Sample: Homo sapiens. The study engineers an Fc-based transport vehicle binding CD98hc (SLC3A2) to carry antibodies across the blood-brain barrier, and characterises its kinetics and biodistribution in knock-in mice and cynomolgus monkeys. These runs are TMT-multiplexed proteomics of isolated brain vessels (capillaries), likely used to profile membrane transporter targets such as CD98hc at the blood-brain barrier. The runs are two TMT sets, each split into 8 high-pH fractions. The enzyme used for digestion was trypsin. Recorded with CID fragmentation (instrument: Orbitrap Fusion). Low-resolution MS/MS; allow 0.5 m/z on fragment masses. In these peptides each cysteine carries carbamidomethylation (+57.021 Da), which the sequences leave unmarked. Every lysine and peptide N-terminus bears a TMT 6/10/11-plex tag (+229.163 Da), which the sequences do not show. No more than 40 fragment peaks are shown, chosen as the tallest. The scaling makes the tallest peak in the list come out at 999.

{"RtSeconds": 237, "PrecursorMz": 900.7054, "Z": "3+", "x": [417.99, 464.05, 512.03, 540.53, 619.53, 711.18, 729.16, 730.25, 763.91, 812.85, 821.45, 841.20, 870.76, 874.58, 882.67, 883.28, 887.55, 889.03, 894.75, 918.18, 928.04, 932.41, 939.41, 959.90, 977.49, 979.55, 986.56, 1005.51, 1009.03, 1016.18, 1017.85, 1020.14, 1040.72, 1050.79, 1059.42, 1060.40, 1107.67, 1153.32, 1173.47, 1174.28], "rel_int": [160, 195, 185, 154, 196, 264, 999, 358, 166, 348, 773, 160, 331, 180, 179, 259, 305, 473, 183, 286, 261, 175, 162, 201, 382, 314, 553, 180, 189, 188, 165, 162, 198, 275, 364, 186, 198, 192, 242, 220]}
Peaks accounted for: [(729.16, "y6"), (821.45, "b13²⁺"), (986.56, "b16²⁺"), (977.49, "b16-H2O²⁺"), (1059.42, "y9"), (730.25, "y6 iso1"), (1050.79, "b18²⁺"), (711.18, "y6-H2O"), (619.53, "b10²⁺ or b15³⁺"), (464.05, "y3"), (1016.18, "y17²⁺"), (1060.40, "y9 iso1"), (512.03, "b8²⁺"), (894.75, "precursor-H2O³⁺"), (763.91, "b12²⁺"), (417.99, "b2")]
Call: STGHGGHCTNCQDNTDGAHCER (prob. 90%)
Elemental formula: C99[13C]4H159N38[15N]O41S3
Precursor error: +4.5 ppm
Matched intensity: 50%
Cleavages seen: 8 of 21
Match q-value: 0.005
Residues the ladder does not order: S1-T2, G3-G5, G6-C8, T9-Q12, N14-D16, G17-A18, C20-R22